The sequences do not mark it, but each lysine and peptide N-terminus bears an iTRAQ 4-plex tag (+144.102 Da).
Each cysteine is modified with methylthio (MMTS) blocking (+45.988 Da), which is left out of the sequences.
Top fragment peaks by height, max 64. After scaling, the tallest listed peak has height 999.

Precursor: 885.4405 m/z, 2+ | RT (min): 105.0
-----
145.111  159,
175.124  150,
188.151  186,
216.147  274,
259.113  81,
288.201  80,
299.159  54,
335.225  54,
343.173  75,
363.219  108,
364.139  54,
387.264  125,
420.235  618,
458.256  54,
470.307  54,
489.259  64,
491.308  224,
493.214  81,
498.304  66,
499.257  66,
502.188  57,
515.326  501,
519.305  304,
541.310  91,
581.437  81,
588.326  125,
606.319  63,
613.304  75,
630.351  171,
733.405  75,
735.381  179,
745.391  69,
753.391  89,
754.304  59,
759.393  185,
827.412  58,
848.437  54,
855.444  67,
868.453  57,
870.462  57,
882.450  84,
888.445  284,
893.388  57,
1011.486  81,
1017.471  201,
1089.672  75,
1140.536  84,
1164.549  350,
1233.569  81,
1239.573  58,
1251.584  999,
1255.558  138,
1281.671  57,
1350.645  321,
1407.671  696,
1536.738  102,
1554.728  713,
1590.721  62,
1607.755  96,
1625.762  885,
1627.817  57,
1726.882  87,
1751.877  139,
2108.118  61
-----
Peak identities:
ion	m/z
y2	288.20
y3	387.26
y4	515.33
y5	630.35
y6	759.39
y7	888.45
y8	1017.47
y9	1164.55
y10	1251.58
y11	1350.65
y12	1407.67
y13	1554.73
b1	216.15
b2	363.22
b3	420.24
b4	519.31
b6	753.39
b7	882.45
b8	1011.49
b9	1140.54
b10	1255.56
y4-NH3	498.30
y10-H2O	1233.57
y13-H2O	1536.74
b5-H2O	588.33
b6-H2O	735.38
a1	188.15
a2	335.23
a4	491.31
Candidate: AFGVSFEEEDQVIR
P(correct): 0.99
Other contenders: none
PTMs: only the fixed ones
Formula: C76[13C]3H120N19[15N]O26
Precursor neutral mass: 1768.866 Da

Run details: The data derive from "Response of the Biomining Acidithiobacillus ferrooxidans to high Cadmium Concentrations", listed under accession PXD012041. The sample comes from Acidithiobacillus ferrooxidans ATCC 53993. Experimental condition: strain: ATCC 53993; material: cells; itraq mix: control (114), adapted to 100 mM CdSO4 (115), 60 min shock in 75 mM CdSO4 (116). Enzymatic digestion was performed using trypsin. Spectrometer: TripleTOF 5600.